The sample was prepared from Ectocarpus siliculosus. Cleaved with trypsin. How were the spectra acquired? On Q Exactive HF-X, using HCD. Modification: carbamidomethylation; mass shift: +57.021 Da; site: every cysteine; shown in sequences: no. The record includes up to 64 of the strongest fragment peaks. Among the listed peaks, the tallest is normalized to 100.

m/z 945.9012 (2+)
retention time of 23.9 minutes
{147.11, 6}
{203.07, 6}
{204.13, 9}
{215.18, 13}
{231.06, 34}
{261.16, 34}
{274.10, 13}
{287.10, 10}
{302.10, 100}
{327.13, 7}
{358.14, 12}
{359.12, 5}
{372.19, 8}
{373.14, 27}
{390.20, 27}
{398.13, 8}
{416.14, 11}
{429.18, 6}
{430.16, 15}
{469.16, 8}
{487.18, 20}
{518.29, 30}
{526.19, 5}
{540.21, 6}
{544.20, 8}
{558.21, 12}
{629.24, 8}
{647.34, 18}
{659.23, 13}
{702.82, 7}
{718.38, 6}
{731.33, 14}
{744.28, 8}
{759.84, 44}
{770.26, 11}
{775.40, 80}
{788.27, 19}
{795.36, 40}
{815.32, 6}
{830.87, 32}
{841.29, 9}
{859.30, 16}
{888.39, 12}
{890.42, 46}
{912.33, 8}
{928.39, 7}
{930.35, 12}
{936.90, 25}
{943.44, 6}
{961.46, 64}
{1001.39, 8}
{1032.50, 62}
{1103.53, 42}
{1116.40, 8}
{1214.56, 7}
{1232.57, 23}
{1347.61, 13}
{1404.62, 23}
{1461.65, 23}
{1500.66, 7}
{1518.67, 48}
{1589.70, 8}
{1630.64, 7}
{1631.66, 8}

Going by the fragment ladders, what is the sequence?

Given a precursor m/z of 945.9012 and a charge of 2+, the neutral mass equals 1889.788 Da.

Reading the y ions from the C-terminus, with water plus a proton (19.018) as the start:
y1 147.11: +128.09 = K
y2 204.13: +57.02 = G
y3 261.16: +57.03 = G
y4 390.20: +129.04 = E
y5 518.29: +128.09 = K
y6 647.34: +129.05 = E
y7 718.38: +71.04 = A
y8 775.40: +57.02 = G
y9 890.42: +115.02 = D
y10 961.46: +71.04 = A
y11 1032.50: +71.04 = A
y12 1103.53: +71.03 = A
y13 1232.57: +129.04 = E
y14 1347.61: +115.04 = D
y15 1404.62: +57.01 = G
y16 1461.65: +57.03 = G
y17 1518.67: +57.02 = G
y18 1589.70: +71.03 = A
Delta (MH+ - last y): 301.10 = a gap that fits D + W (order open)

From a start of one proton (1.007), the b ions read from the N-terminal end:
b2 231.06: +230.05 = possibly D + D
b3 302.10: +71.04 = A
b4 373.14: +71.04 = A
b5 430.16: +57.02 = G
b6 487.18: +57.02 = G
b7 544.20: +57.02 = G
b8 659.23: +115.03 = D
b9 788.27: +129.04 = E
b10 859.30: +71.03 = A
b11 930.35: +71.05 = A
b12 1001.39: +71.04 = A
b13 1116.40: +115.01 = D
b? 1630.64: +514.24 = residues left unassigned
Subtracting water and the last b ion from MH+: 242.14 = a gap that fits E + L/I, or K + N (order open)

These singly charged ions give only part of the sequence: [gap 230.05]AAGGGDEAAADGAEKEGGK.

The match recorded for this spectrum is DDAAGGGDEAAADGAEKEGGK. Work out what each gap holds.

- DD: calculated 230.054, observed 230.05
Calculated mass 1889.788 Da; observed 1889.788 Da.

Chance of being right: 99%
Interpreted peaks:
- y1, 147.11
- a2, 203.07
- y2, 204.13
- b2, 231.06
- y3, 261.16
- a3, 274.10
- internal GGGD, 287.10
- b3, 302.10
- internal GGDE, 359.12
- y4-H2O, 372.19
- b4, 373.14
- y4, 390.20
- b5, 430.16
- b6-H2O, 469.16
- b6, 487.18
- y5, 518.29
- b7-H2O, 526.19
- b7, 544.20
- y6, 647.34
- b8, 659.23
- y15++, 702.82
- y7, 718.38
- y16++, 731.33
- y17++, 759.84
- b9-H2O, 770.26
- y8, 775.40
- b9, 788.27
- y18++, 795.36
- y19++, 830.87
- b10-H2O, 841.29
- b10, 859.30
- y20++, 888.39
- y9, 890.42
- b11-H2O, 912.33
- b11, 930.35
- parent-H2O++, 936.90
- y10-H2O, 943.44
- y10, 961.46
- b12, 1001.39
- y11, 1032.50
- y12, 1103.53
- b13, 1116.40
- y13-H2O, 1214.56
- y13, 1232.57
- y14, 1347.61
- y15, 1404.62
- y16, 1461.65
- y17-H2O, 1500.66
- y17, 1518.67
- y18, 1589.70
- b18, 1630.64